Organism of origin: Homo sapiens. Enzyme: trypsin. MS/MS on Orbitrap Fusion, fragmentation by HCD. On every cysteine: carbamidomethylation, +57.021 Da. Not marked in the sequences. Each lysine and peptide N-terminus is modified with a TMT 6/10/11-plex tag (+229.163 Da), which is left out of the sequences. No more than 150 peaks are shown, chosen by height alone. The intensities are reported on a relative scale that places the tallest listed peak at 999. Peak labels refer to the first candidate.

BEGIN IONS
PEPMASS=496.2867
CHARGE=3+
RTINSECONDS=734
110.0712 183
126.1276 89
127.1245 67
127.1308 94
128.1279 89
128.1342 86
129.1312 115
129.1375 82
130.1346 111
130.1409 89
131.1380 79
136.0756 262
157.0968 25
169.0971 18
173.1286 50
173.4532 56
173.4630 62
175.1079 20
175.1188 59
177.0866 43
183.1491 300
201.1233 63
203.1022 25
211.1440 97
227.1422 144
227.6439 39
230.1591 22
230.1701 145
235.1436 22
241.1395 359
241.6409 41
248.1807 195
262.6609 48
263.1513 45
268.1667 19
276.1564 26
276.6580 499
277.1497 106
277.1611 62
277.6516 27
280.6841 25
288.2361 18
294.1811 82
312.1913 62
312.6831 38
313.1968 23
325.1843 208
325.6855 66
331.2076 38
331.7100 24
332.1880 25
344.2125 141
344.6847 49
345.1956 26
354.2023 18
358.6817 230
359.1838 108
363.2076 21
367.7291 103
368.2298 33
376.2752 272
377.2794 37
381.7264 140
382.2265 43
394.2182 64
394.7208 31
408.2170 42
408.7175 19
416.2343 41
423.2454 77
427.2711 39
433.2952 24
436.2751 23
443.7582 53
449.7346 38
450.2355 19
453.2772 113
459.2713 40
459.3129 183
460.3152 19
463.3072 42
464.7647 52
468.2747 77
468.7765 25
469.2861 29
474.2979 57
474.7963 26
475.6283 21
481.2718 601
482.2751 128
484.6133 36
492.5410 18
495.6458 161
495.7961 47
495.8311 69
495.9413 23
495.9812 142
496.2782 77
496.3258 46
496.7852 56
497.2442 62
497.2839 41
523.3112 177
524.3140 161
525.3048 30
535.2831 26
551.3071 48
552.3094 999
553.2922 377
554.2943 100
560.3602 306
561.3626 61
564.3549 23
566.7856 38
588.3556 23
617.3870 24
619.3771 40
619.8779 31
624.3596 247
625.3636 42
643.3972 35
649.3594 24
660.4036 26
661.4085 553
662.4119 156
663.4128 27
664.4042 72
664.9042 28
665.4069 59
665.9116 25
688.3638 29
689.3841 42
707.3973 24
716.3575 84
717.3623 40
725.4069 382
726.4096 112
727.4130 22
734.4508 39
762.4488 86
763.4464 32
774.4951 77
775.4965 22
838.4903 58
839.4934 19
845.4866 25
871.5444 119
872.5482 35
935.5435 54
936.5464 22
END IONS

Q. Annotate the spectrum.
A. y1 +K = 376.2752, y2 +M[Oxidation] = 523.3112, y3 +T = 624.3596, y3++ = 312.6831, y4 +T = 725.4069, y4++ = 363.2076, y5 +I = 838.4903, y6 +P = 935.5435, y6++ = 468.2747, b1 +N = 344.2125, b2 +H = 481.2718, b2++ = 241.1395, b3 +A = 552.3094, b3++ = 276.6580, b4 +P = 649.3594, b4++ = 325.1843, b5 +I = 762.4488, b5++ = 381.7264, y2-CH4SO = 459.3129, y3-CH4SO = 560.3602, y3-CH4SO++ = 280.6841, y4-CH4SO = 661.4085, y4-H2O = 707.3973, y4-CH4SO++ = 331.2076, y4-H2O++ = 354.2023, y5-CH4SO = 774.4951, y6-CH4SO = 871.5444, y6-CH4SO++ = 436.2751, y6-H2O++ = 459.2713, b3-NH3 = 535.2831, b6-H2O = 845.4866, b6-H2O++ = 423.2454, a2 = 453.2772, a5 = 734.4508, internal-AP = 169.0971, internal-TT-CO = 175.1079, internal-PI-CO = 183.1491, internal-TT = 203.1022, internal-PI = 211.1440, internal-PIT-H2O = 294.1811, internal-PIT = 312.1913, immonium H = 110.0712, whole tag = 230.1701, reporter ion = 126.1276, reporter ion = 127.1245, reporter ion = 127.1308, reporter ion = 128.1279, reporter ion = 128.1342, reporter ion = 129.1312, reporter ion = 129.1375, reporter ion = 130.1346, reporter ion = 130.1409, reporter ion = 131.1380, b2++ isotope = 241.6409, b3++ isotope = 277.1611, internal-PIT isotope = 313.1968, b4++ isotope = 325.6855, y4-CH4SO++ isotope = 331.7100, y1 isotope = 377.2794, b5++ isotope = 382.2265, y2-CH4SO isotope = 460.3152, y6++ isotope = 468.7765, b2 isotope = 482.2751, y3-CH4SO isotope = 561.3626, y3 isotope = 625.3636, y4-CH4SO isotope = 662.4119, y4-CH4SO 2nd isotope = 663.4128, y4 isotope = 726.4096, y4 2nd isotope = 727.4130, b5 isotope = 763.4464, y5-CH4SO isotope = 775.4965, y5 isotope = 839.4934, y6-CH4SO isotope = 872.5482, y6 isotope = 936.5464

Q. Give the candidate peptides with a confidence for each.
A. NHAPITTM[Oxidation]K
Match confidence: 0.99
Lower-ranked matches: none in contention

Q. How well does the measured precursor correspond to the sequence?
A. The error is +0.2 ppm relative to the theoretical m/z of 496.2866.

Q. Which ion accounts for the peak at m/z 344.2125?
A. m/z 344.2125 is identified as b1, representing the first residue (N), charge 1+.

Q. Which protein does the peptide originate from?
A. Semaphorin-3C (SEMA3C, Q99985), residues 482 to 490.

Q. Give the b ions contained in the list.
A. b1, b2, b3, b4 and b5.